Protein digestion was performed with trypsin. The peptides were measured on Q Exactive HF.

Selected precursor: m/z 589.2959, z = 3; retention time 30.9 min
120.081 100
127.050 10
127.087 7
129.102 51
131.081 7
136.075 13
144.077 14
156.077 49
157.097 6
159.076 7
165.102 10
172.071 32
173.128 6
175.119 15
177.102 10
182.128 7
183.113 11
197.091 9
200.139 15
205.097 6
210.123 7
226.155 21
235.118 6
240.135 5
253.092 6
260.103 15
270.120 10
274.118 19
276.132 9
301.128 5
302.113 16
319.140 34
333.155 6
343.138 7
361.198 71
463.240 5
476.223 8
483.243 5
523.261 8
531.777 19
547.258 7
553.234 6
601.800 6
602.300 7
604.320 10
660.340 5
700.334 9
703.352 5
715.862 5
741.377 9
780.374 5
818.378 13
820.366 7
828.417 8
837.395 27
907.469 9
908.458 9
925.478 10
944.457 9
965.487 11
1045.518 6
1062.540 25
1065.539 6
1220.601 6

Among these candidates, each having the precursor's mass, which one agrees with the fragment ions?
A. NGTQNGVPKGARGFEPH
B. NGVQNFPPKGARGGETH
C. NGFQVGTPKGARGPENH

Option C: NGFQVGTPKGARGPENH. Match counts for b and y ions: 2 for A, 2 for B and 13 for C.

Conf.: 99%
Interpreted peaks: {"imm F": 120.081, "y2-NH3(2+)": 127.050, "internal-VG-CO": 129.102, "internal-GT-CO": 131.081, "a2": 144.077, "y1": 156.077, "internal-VG": 157.097, "internal-GT": 159.076, "b2": 172.071, "internal-GF-CO": 177.102, "internal-GF": 205.097, "internal-PK": 226.155, "y2-NH3": 253.092, "y2": 270.120, "internal-FQ": 276.132, "b3-H2O": 301.128, "b3-NH3": 302.113, "b3": 319.140, "internal-GFQ": 333.155, "y9(2+)": 483.243, "y10-NH3(2+)": 523.261, "y10(2+)": 531.777, "y5": 553.234, "y12-H2O(2+)": 601.800, "y12-NH3(2+)": 602.300, "y13(2+)": 660.340, "y14-NH3(2+)": 715.862, "y7": 780.374, "y8-NH3": 820.366, "y8": 837.395, "y9": 965.487, "y10-NH3": 1045.518, "y10": 1062.540, "y12": 1220.601}